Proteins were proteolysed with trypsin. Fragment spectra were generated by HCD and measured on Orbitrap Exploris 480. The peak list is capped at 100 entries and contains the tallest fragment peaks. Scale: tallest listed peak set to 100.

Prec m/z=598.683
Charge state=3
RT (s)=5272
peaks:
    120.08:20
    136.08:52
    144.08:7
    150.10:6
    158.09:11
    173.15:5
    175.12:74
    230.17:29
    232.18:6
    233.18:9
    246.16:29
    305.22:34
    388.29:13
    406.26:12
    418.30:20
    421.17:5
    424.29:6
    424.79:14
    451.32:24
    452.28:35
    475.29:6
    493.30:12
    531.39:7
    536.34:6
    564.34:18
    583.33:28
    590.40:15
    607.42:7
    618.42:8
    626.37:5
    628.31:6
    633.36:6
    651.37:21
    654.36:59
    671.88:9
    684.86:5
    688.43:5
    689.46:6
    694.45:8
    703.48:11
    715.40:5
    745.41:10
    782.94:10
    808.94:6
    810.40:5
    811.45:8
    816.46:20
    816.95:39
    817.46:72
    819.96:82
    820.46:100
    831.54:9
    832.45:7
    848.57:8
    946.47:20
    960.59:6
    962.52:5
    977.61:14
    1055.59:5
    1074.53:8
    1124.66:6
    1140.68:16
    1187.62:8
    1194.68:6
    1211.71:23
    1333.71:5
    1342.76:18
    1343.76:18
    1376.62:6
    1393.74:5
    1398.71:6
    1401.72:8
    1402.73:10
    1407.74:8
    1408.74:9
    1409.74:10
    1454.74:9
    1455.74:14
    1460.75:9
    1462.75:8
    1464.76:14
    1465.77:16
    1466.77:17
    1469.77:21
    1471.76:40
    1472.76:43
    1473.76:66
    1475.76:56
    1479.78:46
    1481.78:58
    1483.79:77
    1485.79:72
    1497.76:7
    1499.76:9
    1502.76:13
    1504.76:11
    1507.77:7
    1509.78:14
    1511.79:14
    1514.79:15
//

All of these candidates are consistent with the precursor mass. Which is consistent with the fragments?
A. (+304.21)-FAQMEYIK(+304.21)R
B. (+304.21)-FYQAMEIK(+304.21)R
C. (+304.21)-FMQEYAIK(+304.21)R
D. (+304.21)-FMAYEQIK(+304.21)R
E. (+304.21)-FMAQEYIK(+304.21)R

Answer D: (+304.21)-FMAYEQIK(+304.21)R.

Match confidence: high
Ion assignments: 175.12 y1+; 654.36 b3+; 136.08 immonium Y; 452.28 b1+; 305.22 whole tag; 583.33 b2+; 1211.71 y7+; 946.47 b5+; 120.08 immonium F; 1343.76 y8+ M+1; 1342.76 y8+; 1140.68 y6+; 590.40 y2-NH3+; 424.79 y4++; 977.61 y5+; 158.09 y1-NH3+; 703.48 y3-NH3+; 671.88 y8++; 831.54 y4-NH3+; 1187.62 b7+; 848.57 y4+; 1074.53 b6+; 607.42 y2+; 960.59 y5-NH3+; 424.29 a1+; 1194.68 y7-NH3+; 421.17 internal-YEQ; 626.37 a3+